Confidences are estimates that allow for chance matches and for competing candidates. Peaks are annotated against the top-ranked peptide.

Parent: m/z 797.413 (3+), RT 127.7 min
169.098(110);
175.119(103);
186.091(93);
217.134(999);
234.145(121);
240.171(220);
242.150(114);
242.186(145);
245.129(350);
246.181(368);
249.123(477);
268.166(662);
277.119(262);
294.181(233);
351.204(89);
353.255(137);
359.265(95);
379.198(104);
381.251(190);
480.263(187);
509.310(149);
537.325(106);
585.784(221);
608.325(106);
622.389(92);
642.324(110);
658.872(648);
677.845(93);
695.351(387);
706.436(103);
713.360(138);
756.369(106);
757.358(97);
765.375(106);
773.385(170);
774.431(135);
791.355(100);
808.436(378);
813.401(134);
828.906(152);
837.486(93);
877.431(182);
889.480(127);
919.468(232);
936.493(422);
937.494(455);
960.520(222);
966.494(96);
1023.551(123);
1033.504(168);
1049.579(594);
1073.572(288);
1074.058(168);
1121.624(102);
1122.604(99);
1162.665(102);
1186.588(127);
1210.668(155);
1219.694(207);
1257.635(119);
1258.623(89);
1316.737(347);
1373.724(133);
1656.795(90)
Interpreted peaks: 246.181 (y2 +KV); 359.265 (y3 +L); 889.480 (y8); 960.520 (y9 +A); 1210.668 (y11 +HL); 1373.724 (y12 +Y); 1073.572 (y19²⁺); 245.129 (b2 +FP); 757.358 (b7); 808.436 (y14-H2O²⁺); 813.401 (b15-H2O²⁺); 217.134 (a2)
Top candidate: FPPATENFLYHLAAAEQMLKV (fairly confident, 90%)
Chemical formula: C112H168N26O30S
Theoretical neutral mass: 2389.2140 Da
Explained intensity: 25%
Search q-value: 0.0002
Source protein: DENN domain-containing protein 10 (Dennd10, Q9D8N2)
Protein positions: 337-357
Organism: Mus musculus
Neutral mass: 2389.217 Da
Probable co-eluting peptide: FEPGILQLSQWFK (2+, m/z 796.93): 277.119 (b2); 294.181 (y2); 480.263 (y3); 608.325 (y4); 695.351 (y5); 936.493 (y7); 1049.579 (y8); 1162.665 (y9); 1316.737 (y11)

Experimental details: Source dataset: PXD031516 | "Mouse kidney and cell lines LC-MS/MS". In terms of species, the sample is from Mus musculus. Sample details: genotype: wild type. Protein cleavage by trypsin. Which fragmentation method? HCD.